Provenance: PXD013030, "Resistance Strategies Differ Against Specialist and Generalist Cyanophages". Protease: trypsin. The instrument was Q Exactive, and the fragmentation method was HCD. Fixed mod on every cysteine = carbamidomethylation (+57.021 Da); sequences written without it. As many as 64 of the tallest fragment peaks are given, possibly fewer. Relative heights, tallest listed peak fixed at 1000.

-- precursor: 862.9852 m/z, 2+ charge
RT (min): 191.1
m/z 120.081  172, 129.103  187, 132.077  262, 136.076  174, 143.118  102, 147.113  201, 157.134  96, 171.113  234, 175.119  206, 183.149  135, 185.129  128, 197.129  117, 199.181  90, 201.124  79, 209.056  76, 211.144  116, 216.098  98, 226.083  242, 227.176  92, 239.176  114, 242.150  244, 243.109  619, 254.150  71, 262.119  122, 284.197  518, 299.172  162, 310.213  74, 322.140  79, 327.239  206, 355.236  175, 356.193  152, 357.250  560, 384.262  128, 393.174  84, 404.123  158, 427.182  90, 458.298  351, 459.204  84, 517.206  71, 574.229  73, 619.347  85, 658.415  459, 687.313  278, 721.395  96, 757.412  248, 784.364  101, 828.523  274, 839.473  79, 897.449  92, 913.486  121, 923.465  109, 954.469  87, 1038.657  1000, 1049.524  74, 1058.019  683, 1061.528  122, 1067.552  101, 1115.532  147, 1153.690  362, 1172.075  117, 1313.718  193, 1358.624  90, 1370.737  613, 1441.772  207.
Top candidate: IGLAGCDPLGITVTPIK (firm, 99%)
Precursor error: +0.9 ppm; Bond coverage: 13 of 16; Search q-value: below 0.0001; Measured neutral mass: 1723.956 Da; Order not shown by the fragments: I1-G2, T12-V13, P15-I16
Ions assigned:
147.11,y1
357.25,y3
458.30,y4
658.42,y6
828.52,y8
1038.66,y10
1153.69,y11
1313.72,y12
1370.74,y13
1441.77,y14
721.40,y14++
171.11,b2
284.20,b3
355.24,b4
687.31,b7
784.36,b8
897.45,b9
954.47,b10
1067.55,b11
129.10,y1-H2O
143.12,a2
327.24,a4
157.13,internal LA-CO
183.15,internal PL-CO
185.13,internal LA
201.12,internal TV
211.14,internal PL
242.15,internal GLA
299.17,internal GLAG
404.12,internal AGCD